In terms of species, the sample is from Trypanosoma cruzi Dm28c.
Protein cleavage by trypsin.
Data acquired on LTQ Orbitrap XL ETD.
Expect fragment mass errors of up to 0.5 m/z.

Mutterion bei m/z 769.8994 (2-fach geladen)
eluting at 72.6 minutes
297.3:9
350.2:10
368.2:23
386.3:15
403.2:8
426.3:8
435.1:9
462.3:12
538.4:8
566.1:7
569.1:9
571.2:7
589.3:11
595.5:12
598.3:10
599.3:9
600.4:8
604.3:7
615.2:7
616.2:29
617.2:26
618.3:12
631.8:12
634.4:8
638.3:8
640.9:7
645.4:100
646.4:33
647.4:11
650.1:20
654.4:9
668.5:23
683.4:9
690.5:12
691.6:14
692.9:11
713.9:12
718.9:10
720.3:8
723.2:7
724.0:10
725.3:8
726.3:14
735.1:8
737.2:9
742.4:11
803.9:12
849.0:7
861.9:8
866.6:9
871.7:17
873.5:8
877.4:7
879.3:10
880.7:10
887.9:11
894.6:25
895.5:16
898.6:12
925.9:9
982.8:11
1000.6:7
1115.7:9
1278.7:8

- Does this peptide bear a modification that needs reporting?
  The answer is no.

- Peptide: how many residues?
  Residue count: 12.

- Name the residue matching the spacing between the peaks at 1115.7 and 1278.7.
  The two peaks differ by 163.0; this matches tyrosine (Y), residue mass 163.1.

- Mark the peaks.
  y3 435.1, y5 645.4, y5 13C 646.4, b5 668.5, y7 871.7, b7 894.6, b7 13C 895.5, y8 1000.6, y9 1115.7, y10 1278.7

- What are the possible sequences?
  IFYDELLPIMER [very strong]